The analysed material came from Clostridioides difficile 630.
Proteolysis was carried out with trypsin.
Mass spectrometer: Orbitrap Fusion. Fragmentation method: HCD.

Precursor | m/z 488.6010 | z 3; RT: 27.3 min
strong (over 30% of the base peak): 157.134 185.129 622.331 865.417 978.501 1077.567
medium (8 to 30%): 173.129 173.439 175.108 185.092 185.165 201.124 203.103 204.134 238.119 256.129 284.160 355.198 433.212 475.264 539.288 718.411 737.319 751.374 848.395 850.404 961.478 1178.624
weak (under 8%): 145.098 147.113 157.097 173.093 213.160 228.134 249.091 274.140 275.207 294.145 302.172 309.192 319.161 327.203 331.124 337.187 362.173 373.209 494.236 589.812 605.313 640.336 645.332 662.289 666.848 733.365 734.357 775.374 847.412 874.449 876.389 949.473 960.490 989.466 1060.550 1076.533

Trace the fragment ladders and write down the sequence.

The 3+ precursor ion, m/z 488.6010, has neutral mass 1462.781 Da.

y ions, from the C-terminus, starting at water plus a proton (19.018):
y1 147.113: +128.095 = K
y2 204.134: +57.021 = G
y3 319.161: +115.027 = D
y4 475.264: +156.103 = R
y5 622.331: +147.067 = F
y6 751.374: +129.043 = E
y7 865.417: +114.043 = N
y8 978.501: +113.084 = L/I
y9 1077.567: +99.066 = V
y10 1178.624: +101.057 = T
Remaining mass between the last y ion and MH+: 285.16 = a gap consistent with V + W

Combined: <285.16>TVLNEFRDGK. These steps give only the mass of each gap. I and L are not distinguished.

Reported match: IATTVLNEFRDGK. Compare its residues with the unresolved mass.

285.16 Da is IAT, whose residues add up to 285.169.
Its calculated mass is 1462.778 Da, and the precursor gives 1462.781.

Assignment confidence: 99%
Peaks accounted for: 147.113 y1; 204.134 y2; 319.161 y3; 475.264 y4; 622.331 y5; 751.374 y6; 865.417 y7; 433.212 y7(2+); 978.501 y8; 1077.567 y9; 539.288 y9(2+); 1178.624 y10; 589.812 y10(2+); 640.336 y11(2+); 185.129 b2; 733.365 y6-H2O; 847.412 y7-H2O; 848.395 y7-NH3; 960.490 y8-H2O; 961.478 y8-NH3; 1060.550 y9-NH3; 666.848 y12-H2O(2+); 157.134 a2; 145.098 internal-AT-CO; 173.093 internal-AT; 173.129 internal-TV-CO; 175.108 internal-TT-CO; 185.092 internal-TT-H2O; 185.165 internal-VL-CO; 201.124 internal-TV; 203.103 internal-TT; 213.160 internal-VL; 228.134 internal-LN; 256.129 internal-ATT-H2O; 274.140 internal-ATT; 284.160 internal-TTV-H2O; 302.172 internal-TTV; 327.203 internal-VLN; 373.209 internal-ATTV